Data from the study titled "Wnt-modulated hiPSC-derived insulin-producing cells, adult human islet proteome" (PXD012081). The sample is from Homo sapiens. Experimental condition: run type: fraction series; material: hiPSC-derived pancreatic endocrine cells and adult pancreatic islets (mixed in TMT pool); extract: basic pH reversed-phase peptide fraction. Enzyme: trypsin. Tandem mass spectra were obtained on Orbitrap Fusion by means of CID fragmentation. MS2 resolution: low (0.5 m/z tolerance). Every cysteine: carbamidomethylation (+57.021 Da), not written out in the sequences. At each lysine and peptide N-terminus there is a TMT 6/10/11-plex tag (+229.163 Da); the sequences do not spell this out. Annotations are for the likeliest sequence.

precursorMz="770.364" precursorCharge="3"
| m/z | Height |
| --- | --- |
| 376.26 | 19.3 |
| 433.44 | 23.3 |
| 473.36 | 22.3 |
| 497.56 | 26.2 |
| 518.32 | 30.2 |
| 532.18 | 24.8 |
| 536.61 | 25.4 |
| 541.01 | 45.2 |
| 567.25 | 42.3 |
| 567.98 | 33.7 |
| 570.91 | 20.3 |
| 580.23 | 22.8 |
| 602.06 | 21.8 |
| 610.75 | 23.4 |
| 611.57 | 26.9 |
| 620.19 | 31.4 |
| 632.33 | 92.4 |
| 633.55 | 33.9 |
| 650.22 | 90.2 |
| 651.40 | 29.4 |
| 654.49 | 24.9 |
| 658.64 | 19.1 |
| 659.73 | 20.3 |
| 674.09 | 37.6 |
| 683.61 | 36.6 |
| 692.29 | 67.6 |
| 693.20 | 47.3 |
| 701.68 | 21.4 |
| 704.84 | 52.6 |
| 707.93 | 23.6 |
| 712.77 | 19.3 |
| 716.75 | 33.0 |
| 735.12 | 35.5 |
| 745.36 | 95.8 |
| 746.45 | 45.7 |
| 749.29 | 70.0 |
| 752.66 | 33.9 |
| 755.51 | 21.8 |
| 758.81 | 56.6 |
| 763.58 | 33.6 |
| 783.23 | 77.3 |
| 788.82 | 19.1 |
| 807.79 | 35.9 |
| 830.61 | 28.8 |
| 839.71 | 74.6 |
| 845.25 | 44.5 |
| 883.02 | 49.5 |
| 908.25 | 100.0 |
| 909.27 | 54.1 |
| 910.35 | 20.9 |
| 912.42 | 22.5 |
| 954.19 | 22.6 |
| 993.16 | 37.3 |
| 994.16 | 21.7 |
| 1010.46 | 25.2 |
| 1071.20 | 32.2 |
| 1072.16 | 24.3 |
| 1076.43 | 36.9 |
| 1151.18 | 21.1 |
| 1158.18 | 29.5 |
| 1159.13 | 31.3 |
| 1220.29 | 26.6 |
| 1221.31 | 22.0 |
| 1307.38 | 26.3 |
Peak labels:
y7	908.25
y6	745.36
y5	632.33
b3	650.22
b11^2	783.23
b12^2	839.71
b10-18^2	692.29
y7 iso1	909.27
y6 iso1	746.45
b8-18^2	567.25
y12^2	716.75
b9^2	620.19
y4	518.32
b3 iso1	651.40
y14^2 or b12-18^2	830.61
y8^2	536.61
b15^2	1010.46
b9-18^2	610.75
y9^2	580.23
b14^2	954.19
b10^2	701.68
y9-18^2	570.91
y11^2	658.64
Best candidate: EYQLN[Deamidated]DSASYYLNDLDR (90%)
Modified residues: deamidation on N5 | Elemental formula: C98[13C]4H150N23[15N]O37 | Theoretical neutral mass: 2308.0698 Da | Matched intensity: 45% | Cleavages seen: 11 of 16 | Order not shown by the fragments: E1-Q3, L4-N5, S7-A8, D16-R17